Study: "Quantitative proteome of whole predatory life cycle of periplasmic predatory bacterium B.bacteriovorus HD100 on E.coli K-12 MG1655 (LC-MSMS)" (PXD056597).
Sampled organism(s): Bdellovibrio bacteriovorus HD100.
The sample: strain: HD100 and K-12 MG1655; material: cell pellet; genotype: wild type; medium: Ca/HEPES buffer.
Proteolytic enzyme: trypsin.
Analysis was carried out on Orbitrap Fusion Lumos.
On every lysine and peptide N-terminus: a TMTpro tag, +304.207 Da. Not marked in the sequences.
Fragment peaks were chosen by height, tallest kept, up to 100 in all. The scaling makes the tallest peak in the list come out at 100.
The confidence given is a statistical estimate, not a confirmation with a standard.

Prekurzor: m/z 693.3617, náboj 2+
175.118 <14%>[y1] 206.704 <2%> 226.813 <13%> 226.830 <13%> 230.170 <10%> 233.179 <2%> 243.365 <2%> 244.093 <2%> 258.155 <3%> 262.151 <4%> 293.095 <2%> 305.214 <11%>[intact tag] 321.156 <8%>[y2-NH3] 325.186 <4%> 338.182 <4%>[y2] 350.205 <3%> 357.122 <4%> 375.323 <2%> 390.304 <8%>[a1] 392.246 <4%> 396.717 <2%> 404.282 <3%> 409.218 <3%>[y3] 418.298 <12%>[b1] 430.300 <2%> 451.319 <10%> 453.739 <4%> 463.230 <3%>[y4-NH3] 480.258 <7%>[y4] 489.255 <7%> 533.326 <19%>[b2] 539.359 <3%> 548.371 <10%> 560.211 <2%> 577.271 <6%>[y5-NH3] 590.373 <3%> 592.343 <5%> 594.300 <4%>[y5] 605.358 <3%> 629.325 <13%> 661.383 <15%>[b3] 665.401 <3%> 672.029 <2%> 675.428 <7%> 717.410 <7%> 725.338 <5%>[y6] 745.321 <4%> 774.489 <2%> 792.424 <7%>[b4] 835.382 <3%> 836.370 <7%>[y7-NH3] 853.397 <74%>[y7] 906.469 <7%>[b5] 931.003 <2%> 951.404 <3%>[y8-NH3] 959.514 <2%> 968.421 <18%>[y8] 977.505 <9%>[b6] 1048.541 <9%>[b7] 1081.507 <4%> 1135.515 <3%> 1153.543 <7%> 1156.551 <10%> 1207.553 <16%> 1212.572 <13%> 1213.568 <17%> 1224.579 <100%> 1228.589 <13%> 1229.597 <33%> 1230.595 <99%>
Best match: IDQMNAAYR
Probability correct: 99%
Precursor mass error: -0.4 ppm
Matched intensity: 34%
Bonds covered: 8 of 8
From protein: Putative secreted protein (Bd0993, Q6MP71)
Protein positions: 125-133
Taxon: Bdellovibrio bacteriovorus
Precursor neutral mass: 1384.709 Da
Order not shown by the fragments: none